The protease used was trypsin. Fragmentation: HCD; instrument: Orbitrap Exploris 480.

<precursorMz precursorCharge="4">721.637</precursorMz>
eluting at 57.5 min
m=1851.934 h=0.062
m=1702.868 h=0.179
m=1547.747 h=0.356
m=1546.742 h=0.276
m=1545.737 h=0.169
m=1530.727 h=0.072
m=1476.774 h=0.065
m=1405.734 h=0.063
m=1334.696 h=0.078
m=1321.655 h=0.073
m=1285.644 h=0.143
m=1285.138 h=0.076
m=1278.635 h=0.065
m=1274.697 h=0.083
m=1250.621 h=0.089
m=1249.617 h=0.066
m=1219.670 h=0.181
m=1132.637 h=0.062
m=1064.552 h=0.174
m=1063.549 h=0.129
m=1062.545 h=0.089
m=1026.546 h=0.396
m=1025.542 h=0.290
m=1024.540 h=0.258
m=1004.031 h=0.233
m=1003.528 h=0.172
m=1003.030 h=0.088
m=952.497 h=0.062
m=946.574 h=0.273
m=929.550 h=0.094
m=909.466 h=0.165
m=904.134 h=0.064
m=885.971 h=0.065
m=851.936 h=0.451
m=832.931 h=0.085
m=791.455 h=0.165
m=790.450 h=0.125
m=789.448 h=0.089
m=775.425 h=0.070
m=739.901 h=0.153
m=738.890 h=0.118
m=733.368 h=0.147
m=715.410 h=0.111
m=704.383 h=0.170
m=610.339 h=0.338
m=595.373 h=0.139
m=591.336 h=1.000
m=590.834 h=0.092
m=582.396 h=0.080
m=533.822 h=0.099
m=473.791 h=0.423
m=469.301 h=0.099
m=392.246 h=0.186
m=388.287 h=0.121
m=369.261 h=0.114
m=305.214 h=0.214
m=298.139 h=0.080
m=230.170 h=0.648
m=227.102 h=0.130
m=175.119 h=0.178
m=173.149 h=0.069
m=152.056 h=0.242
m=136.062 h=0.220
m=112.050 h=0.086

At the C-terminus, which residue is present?
Arginine [R].

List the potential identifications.
1) (+304.21)-K(+304.21)AEEDPEAADSGEPQNK(+304.21)R, probability 99%

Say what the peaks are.
175.119 y1, 227.102 internal PE, 298.139 internal PEA, 305.214 whole tag, 369.261 b1++, 469.301 b3++, 473.791 y5++, 533.822 b4++, 591.336 b5++, 610.339 y8++, 704.383 b7++, 738.890 y11++, 739.901 b8++, 775.425 b9++, 832.931 b10++, 851.936 y13++, 929.550 y5-NH3, 946.574 y5, 1132.637 y7, 1219.670 y8, 1334.696 y9, 1405.734 y10, 1476.774 y11, 1702.868 y13

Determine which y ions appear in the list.
y1, y5, y7, y8, y9, y10, y11 and y13.

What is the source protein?
Telomeric repeat-binding factor 2-interacting protein 1 (TERF2IP, Q9NYB0), residues 212 to 229.

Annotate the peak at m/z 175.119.
Ion: y1. m/z: 175.119. Corresponds to the last residue (R), charge 1+.